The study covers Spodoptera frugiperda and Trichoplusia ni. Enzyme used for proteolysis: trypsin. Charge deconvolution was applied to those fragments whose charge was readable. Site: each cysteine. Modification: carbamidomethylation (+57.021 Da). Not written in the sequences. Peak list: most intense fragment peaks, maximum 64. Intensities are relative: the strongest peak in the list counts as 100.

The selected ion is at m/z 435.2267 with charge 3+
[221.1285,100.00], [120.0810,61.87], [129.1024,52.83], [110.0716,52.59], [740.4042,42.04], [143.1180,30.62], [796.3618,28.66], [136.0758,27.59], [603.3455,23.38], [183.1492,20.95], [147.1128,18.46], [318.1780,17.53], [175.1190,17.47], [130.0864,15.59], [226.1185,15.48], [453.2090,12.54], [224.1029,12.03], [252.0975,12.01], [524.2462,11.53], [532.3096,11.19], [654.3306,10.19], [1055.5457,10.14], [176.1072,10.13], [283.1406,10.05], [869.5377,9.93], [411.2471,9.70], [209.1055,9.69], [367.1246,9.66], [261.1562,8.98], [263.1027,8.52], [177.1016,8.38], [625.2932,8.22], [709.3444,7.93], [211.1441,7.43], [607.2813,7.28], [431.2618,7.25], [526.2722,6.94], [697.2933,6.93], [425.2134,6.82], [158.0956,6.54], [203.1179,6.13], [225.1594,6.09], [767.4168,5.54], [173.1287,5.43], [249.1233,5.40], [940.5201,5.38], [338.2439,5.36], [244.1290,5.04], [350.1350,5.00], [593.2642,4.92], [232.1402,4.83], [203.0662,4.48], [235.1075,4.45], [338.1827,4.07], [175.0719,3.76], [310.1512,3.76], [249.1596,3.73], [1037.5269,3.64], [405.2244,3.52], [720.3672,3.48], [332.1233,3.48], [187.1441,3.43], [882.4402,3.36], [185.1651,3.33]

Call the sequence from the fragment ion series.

Precursor m/z 435.2267, charge 3+, neutral mass 1302.658 Da.

y-ion ladder, read starting at the C-terminus, from H2O plus a proton (19.018):
y1 147.1128: +128.0950 = K
y2 261.1562: +114.0434 = N
y3 318.1780: +57.0218 = G
y4 431.2618: +113.0838 = L/I
y5 532.3096: +101.0478 = T
y6 603.3455: +71.0359 = A
y7 740.4042: +137.0587 = H
y9 940.5201: +200.1159 = possibly L/I + S, or T + V
y10 1055.5457: +115.0256 = D
Step from the final y ion to the whole peptide (MH+): 248.12 = possibly F + T

So far the sequence reads <gap 248.12>D<gap 200.1159>HATLGNK, with masses in place of the unread parts. I and L are not distinguished.

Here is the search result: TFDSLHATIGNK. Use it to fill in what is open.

248.12: TF, 248.116 by calculation
200.1159: SL, 200.116 by calculation
The whole peptide comes to 1302.657 Da, against 1302.658 measured.

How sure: very strong
Ions assigned:
110.07: imm. H
120.08: imm. F
129.10: y1-H2O
130.09: y1-NH3
147.11: y1
175.07: DS-CO internal
203.07: DS internal
209.11: HA internal
221.13: a2
235.11: FD-CO internal
244.13: y2-NH3
249.12: b2
261.16: y2
263.10: FD internal
310.15: HAT internal
318.18: y3
332.12: FDS-H2O internal
338.18: SLH internal
350.14: FDS internal
431.26: y4
453.21: DSLH internal
532.31: y5
603.35: y6
740.40: y7
940.52: y9
1055.55: y10